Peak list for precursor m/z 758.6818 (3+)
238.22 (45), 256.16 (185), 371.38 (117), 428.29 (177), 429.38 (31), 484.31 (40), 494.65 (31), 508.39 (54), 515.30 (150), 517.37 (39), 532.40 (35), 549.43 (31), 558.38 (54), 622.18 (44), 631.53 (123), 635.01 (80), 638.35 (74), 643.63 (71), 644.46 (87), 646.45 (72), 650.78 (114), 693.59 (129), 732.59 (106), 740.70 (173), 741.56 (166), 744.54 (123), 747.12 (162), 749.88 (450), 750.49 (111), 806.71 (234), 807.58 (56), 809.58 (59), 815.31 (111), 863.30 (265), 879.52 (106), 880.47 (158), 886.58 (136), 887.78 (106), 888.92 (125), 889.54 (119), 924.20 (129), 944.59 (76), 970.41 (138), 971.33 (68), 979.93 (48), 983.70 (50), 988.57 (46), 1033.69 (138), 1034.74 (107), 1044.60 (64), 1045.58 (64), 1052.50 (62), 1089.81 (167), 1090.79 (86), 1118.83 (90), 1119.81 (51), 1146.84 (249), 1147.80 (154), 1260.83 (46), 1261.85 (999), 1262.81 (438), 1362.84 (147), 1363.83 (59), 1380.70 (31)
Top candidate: DVGLGHYQLSSEVENMSGGER[Label:13C(6)15N(4)]
Estimated probability: 0.85
Alternatives: none
Elemental formula: C87[13C]6H146N24[15N]4O36S
Mass error: -1.0 ppm
Explained intensity: 20%
Bonds covered: 8 of 20
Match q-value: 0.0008
Organism: Staphylococcus aureus
Stretches of unproven order: D1-L9, S10-E12, E14-N15, G19-E20
Assignments:
m/z 428.29: y4+
m/z 880.47: b16++
m/z 515.30: y5+
m/z 970.41: y9-H2O+
m/z 693.59: b13++
m/z 924.20: b17++
m/z 889.54: y8+
m/z 371.38: y3+
m/z 815.31: b15++
m/z 635.01: b12-H2O++
m/z 971.33: y9-H2O+ iso1
m/z 1045.58: b20++
m/z 1052.50: b10-H2O+
m/z 983.70: b9+
m/z 988.57: y9+
m/z 429.38: y4+ iso1

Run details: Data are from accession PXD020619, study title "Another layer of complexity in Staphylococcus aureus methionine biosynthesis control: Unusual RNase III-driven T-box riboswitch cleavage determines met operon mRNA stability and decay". Organism(s): Staphylococcus aureus subsp. aureus str. Newman. Experimental condition: strain: Newman; material: cells; medium: chemically defined medium without methionine; treatment: methionine addition after methionine deprivation; dose: 10 mM methionine. Enzymatic digestion was performed using trypsin. Expect fragment mass errors of up to 0.5 m/z.